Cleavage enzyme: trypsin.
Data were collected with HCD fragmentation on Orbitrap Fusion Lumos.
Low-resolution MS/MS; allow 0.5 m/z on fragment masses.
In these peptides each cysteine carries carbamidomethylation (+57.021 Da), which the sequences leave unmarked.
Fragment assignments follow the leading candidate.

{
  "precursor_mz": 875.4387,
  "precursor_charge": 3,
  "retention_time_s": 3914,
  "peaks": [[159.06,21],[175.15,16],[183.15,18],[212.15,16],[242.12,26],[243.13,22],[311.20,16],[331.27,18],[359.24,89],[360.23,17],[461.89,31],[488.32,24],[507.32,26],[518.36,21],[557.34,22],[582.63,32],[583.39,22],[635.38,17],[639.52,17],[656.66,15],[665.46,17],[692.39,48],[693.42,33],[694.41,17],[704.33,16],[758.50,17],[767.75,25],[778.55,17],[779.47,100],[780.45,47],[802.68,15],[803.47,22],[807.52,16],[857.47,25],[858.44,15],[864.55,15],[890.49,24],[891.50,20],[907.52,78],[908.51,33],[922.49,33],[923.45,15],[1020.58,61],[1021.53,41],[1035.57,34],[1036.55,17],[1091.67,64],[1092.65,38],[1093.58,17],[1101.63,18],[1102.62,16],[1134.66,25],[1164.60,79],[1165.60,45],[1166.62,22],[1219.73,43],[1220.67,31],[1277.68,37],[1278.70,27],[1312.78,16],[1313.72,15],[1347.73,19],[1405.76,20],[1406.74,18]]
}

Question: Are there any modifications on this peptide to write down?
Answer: No, nothing to report.

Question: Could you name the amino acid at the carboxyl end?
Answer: Arginine (R).

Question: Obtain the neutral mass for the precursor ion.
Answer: Take the m/z, subtract 1.00728, multiply what remains by 3, and you get 2623.294 Da.

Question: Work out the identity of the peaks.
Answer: 175.15: y1 +R, 359.24: y3 +PS, 488.32: y4 +E, 635.38: y5 +F, 692.39: y6 +G, 779.47: y7 +S, 907.52: y8 +Q, 1020.58: y9 +L, 1091.67: y10 +A, 1219.73: y11 +Q, 1347.73: y12 +Q, 507.32: b6, 807.52: b8 +WN, 922.49: b9 +D, 461.89: b9++, 1035.57: b10 +L, 518.36: b10++, 1164.60: b11 +E, 639.52: b12++ +L, 1405.76: b13 +Q, 767.75: b14++ +Q, 890.49: y8-NH3, 758.50: b14-H2O++, 665.46: a7 or y12-H2O++, 159.06: immonium W, 360.23: y3 13C, 780.45: y7 13C, 908.51: y8 13C, 1021.53: y9 13C, 1036.55: b10 13C, 1092.65: y10 13C, 1165.60: b11 13C, 1220.67: y11 13C, 1406.74: b13 13C

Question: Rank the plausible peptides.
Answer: AAGHGLWNDLELQQALQSGFEPSR
Match confidence: 99%

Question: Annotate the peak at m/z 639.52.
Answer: m/z 639.52 is labelled b12++, which refers to the first 12 residues (AAGHGLWNDLEL), charge 2+.

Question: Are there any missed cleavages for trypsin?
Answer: Zero.

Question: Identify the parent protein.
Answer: tRNA pseudouridine synthase A-like protein (Tb10.61.0690, Q387U9), residues 507 to 530.